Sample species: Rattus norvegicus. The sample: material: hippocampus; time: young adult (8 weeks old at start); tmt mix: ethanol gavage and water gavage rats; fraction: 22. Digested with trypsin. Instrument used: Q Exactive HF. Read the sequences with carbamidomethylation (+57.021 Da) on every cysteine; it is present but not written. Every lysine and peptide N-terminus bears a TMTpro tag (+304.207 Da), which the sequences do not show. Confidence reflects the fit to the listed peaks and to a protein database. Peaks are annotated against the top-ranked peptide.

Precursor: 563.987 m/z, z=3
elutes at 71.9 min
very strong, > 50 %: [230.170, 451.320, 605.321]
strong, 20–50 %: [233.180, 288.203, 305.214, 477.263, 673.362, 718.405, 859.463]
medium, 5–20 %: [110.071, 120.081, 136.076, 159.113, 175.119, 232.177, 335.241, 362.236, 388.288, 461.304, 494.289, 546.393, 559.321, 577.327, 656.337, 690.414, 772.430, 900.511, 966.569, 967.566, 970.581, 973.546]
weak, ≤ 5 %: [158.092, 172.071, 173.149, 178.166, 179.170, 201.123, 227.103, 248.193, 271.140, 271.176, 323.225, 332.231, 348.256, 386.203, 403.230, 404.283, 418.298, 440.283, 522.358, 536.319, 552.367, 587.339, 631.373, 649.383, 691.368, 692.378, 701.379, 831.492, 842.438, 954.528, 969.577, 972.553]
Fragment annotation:
mz,ion
175.119,y1
288.203,y2
403.230,y3
559.321,y5
673.362,y6
772.430,y7
859.463,y8
972.553,y9
362.236,b1
477.263,b2
605.321,b3
718.405,b4
831.492,b5
158.092,y1-NH3
271.176,y2-NH3
386.203,y3-NH3
656.337,y6-NH3
842.438,y8-NH3
954.528,y9-H2O
701.379,b4-NH3
900.511,b6-H2O
577.327,a3
690.414,a4
172.071,internal-NG
201.123,internal-LS
271.140,internal-VNG
305.214,intact tag
Candidate: GDQILSVNGVDLR
Probability correct: 99%
Also possible: none in contention
PTMs: only the fixed ones
Chemical formula: C66[13C]7H125N19[15N]2O24
Calculated monoisotopic mass: 1688.9382 Da
Matched intensity: 51%
Bonds covered: 11 of 12
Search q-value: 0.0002
Source protein: Disks large homolog 4 (Dlg4, P31016)
Protein positions: 356-368
Protein's organism: Rattus norvegicus
Residues whose order the peaks leave open: G9-V10